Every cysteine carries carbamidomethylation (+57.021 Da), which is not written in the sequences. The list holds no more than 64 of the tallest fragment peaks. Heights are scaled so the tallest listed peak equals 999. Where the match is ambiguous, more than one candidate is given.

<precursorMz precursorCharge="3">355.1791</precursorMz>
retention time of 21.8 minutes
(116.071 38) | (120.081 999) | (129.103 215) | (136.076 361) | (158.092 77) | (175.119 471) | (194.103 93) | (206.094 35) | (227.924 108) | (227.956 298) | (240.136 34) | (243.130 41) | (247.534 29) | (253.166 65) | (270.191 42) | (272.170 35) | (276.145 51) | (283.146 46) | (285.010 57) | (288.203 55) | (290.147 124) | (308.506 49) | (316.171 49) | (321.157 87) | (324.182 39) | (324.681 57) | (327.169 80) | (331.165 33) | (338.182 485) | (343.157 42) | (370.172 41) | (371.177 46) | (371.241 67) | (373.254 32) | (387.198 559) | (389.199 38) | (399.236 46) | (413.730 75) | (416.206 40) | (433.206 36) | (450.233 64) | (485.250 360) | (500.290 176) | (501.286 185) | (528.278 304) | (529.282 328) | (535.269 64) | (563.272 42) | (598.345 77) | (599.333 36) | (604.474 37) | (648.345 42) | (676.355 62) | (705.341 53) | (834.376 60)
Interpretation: TKEGYFYR
Conf.: 0.98
Mods: none | Calculated mass: 1062.5134 Da | Mass error: +1.9 ppm | Intensity explained: 45% | Bonds covered: 6 of 7 | Protein match: Asparagine synthetase [glutamine-hydrolyzing] (Asns, Q61024) | Position in protein: 512-519 | Species: Mus musculus | Precursor neutral mass: 1062.515 Da
Peak identities: y(1) (175.119); y(2) (338.182); y(3) (485.250); y(3)(2+) (243.130); y(5) (705.341); y(6) (834.376); b(4) (416.206); b(5)(2+) (290.147); y(1)-17 (158.092); y(2)-17 (321.157); immonium F (120.081); immonium Y (136.076)

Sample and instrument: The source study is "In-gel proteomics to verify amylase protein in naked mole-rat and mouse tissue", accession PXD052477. Organisms in this study: Mus musculus and Heterocephalus glaber. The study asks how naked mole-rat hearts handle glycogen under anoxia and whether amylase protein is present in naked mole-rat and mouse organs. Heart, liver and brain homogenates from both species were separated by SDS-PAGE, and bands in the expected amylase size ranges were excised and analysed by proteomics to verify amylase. Sample details: extract: in-gel tryptic digest. For digestion, trypsin was used. How were the spectra acquired? On Orbitrap Exploris 480, using HCD.